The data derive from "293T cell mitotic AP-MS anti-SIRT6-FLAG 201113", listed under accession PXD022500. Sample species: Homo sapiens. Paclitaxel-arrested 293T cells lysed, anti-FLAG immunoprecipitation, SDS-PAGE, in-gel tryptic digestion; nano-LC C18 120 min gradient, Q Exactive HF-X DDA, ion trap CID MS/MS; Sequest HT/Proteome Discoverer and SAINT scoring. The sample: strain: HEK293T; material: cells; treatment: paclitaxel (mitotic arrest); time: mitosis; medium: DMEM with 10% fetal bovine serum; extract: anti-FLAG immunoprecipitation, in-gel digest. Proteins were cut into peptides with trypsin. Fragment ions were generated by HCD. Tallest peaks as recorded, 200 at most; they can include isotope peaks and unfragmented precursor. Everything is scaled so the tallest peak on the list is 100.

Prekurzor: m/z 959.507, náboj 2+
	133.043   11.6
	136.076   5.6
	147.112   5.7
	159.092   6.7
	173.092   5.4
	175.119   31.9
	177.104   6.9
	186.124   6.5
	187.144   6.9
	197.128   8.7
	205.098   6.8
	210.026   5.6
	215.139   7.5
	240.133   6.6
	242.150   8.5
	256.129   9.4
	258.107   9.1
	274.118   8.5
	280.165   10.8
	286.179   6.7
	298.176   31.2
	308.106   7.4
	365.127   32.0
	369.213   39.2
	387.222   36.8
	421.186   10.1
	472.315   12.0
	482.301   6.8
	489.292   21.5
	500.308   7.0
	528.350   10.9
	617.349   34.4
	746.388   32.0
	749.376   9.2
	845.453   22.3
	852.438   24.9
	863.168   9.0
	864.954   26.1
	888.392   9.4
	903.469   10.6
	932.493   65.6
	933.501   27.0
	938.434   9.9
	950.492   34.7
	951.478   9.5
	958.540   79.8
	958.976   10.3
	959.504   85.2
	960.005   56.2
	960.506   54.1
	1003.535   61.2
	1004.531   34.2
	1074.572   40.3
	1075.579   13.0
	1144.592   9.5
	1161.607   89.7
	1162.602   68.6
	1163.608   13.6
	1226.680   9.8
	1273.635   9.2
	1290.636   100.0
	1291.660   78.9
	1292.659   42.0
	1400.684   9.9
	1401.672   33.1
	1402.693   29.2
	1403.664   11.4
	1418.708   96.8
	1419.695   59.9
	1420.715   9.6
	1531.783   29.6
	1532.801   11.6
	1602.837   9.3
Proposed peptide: LTTALQESAASVEQWKR
Certainty: secure
Theoretical neutral mass: 1916.9956 Da | Explained intensity: 69% | Cleavages seen: 14 of 16 | Protein: Homer protein homolog 2 (HOMER2, Q9NSB8) | Protein positions: 197-213 | Measured neutral mass: 1916.999 Da
Fragment annotation: 175.119 y1, 489.292 y3, 617.349 y4, 746.388 y5, 845.453 y6, 932.493 y7, 1003.535 y8, 1074.572 y9, 1161.607 y10, 1290.636 y11, 1418.708 y12, 1531.783 y13, 1602.837 y14, 852.438 y15²⁺, 215.139 b2, 387.222 b4, 500.308 b5, 1144.592 y10-NH3, 1273.635 y11-NH3, 1400.684 y12-H2O, 1401.672 y12-NH3, 197.128 b2-H2O, 298.176 b3-H2O, 369.213 b4-H2O, 482.301 b5-H2O, 187.144 a2, 472.315 a5, 950.492 parent-H2O²⁺, 959.504 parent²⁺, 173.092 int. TA, 242.150 int. LQ, 258.107 int. QE, 159.092 Imm-W, 933.501 y7+i, 960.005 parent²⁺+i, 960.506 parent²⁺+2i, 1004.531 y8+i, 1075.579 y9+i, 1162.602 y10+i, 1163.608 y10+2i